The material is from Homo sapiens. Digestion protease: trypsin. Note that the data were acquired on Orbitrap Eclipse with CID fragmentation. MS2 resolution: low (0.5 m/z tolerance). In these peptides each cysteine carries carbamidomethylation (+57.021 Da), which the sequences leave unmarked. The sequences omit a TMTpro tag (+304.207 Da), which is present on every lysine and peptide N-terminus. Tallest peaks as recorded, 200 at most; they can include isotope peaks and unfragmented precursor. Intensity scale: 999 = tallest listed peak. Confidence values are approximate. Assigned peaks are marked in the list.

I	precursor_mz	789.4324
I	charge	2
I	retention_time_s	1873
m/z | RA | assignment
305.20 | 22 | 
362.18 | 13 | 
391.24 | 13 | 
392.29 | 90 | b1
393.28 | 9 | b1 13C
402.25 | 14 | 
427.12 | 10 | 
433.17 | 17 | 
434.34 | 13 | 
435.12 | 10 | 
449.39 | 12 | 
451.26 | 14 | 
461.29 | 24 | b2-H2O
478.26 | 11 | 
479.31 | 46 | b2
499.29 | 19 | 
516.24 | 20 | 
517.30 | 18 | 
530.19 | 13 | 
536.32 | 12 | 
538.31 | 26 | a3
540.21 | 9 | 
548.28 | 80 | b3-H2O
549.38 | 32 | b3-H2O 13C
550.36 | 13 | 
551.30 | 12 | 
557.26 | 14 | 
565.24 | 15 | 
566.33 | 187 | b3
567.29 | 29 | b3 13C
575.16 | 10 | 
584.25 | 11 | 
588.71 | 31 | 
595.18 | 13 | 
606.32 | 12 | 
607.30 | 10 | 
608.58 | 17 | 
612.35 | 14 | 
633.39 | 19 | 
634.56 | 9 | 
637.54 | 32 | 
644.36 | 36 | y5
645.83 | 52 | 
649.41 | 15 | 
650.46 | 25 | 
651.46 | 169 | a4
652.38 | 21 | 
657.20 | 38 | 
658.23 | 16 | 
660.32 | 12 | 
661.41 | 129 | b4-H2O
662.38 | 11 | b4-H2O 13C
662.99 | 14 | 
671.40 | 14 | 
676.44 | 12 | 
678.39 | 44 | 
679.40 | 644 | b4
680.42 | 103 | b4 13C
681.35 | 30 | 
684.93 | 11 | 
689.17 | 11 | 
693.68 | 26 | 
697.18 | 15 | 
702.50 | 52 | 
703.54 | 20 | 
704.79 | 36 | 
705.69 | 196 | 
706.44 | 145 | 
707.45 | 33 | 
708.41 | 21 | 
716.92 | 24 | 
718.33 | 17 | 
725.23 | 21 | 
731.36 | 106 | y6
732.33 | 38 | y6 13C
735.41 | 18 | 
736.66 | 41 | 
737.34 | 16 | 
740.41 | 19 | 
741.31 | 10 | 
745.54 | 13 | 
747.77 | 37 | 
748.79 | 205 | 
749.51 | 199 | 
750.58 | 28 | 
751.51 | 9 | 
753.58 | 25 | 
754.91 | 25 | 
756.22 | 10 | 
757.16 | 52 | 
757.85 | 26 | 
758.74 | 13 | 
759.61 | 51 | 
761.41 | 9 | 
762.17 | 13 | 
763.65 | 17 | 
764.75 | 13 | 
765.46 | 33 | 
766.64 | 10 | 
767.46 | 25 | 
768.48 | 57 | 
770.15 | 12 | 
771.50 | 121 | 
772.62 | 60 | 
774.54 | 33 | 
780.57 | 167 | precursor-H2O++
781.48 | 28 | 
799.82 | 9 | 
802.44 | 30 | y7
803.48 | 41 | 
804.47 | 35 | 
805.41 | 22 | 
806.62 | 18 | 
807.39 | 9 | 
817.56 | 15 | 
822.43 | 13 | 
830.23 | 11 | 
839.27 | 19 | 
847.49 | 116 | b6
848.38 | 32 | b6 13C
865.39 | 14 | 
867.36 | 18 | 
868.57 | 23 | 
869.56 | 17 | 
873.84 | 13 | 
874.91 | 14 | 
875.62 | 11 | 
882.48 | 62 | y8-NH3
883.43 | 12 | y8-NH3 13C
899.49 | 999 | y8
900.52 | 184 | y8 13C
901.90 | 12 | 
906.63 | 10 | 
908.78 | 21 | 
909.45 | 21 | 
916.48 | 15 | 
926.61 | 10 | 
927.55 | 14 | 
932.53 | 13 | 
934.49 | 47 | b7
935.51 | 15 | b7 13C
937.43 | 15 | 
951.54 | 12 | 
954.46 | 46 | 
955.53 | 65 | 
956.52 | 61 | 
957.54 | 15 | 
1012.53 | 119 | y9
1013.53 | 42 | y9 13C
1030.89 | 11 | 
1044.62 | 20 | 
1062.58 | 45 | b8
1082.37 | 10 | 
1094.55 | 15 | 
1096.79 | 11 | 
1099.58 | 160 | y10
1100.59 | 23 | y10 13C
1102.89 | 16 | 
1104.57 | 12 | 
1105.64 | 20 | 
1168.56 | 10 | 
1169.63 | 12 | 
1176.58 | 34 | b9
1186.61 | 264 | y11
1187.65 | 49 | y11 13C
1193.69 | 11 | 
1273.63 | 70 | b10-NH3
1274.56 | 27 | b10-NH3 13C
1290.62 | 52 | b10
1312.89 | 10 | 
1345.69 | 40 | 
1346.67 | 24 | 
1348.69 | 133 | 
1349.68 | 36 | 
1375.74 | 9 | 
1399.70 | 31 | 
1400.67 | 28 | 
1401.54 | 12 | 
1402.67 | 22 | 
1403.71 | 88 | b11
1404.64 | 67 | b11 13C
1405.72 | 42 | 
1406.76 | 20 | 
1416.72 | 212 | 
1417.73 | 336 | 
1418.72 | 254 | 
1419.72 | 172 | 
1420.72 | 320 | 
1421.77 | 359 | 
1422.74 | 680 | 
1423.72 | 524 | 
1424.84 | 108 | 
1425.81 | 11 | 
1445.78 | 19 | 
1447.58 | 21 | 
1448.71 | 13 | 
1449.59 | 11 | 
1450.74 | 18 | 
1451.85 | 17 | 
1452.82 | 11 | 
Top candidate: SSSLPASQNNLR [99%]
Chemical formula: C59[13C]7H113N19[15N]2O23
Monoisotopic mass: 1576.8494 Da
Error: +0.6 ppm
Backbone bonds with an ion: 11 of 11
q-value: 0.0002
Source protein: ADP-ribosylation factor-like protein 2-binding protein (ARL2BP, Q9Y2Y0)
Protein positions: 151-162
Taxon: Homo sapiens
Neutral mass: 1576.850 Da